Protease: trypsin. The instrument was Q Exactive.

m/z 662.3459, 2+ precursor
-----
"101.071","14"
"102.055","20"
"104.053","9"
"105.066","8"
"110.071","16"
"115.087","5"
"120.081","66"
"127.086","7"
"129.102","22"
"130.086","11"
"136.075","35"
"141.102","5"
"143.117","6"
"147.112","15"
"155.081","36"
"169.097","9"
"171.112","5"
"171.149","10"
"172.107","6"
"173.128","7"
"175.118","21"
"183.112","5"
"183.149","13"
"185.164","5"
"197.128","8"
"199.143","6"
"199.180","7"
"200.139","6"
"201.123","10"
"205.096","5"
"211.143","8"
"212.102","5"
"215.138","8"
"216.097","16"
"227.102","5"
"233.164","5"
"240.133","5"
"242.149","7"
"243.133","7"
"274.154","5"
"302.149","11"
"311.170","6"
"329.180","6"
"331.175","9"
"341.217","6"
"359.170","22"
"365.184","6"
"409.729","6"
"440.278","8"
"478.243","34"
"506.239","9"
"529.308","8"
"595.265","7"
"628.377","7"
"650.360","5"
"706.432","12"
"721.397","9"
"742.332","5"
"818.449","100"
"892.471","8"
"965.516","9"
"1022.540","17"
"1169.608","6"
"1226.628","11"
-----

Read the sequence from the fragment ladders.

The precursor sits at m/z 662.3459 with charge 2+, so the neutral mass is 1322.677 Da.

Reading from the C-terminal end, the y series starts at water plus a proton (19.018):
y1 175.118: +156.100 = R
y(n) 650.360: +475.242 = an open gap
y(n) 721.397: +71.037 = A
y(n) 818.449: +97.052 = P
y(n) 965.516: +147.067 = F
y(n) 1022.540: +57.024 = G
y(n) 1169.608: +147.068 = F
y(n) 1226.628: +57.020 = G
What is left from the last y ion to MH+: 97.06 = P

For the b series, read from the N-terminus and start from a proton (1.007):
b2 155.081: +154.074 = a mass that would fit G + P
b3 302.149: +147.068 = F
b4 359.170: +57.021 = G
b5 506.239: +147.069 = F

Sequence with mass gaps: PGFGFPA[475.242 Da]R.

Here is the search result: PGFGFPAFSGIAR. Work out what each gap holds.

FSGIA weighs 475.243, for the gap of 475.242.
The whole peptide comes to 1322.677 Da, against 1322.677 measured.

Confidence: secure
Peaks accounted for:
818.449	y8
120.081	F immonium
155.081	b2
478.243	a5
359.170	b4
175.118	y1
1022.540	y10
302.149	b3
1226.628	y12
965.516	y9
721.397	y7
506.239	b5
169.097	internal-PA
331.175	a4
127.086	a2
242.149	internal-GIA
1169.608	y11
409.729	y8(2+)
329.180	internal-SGIA
143.117	internal-GI-CO
650.360	y6
141.102	internal-PA-CO
171.112	internal-GI
274.154	a3
205.096	internal-GF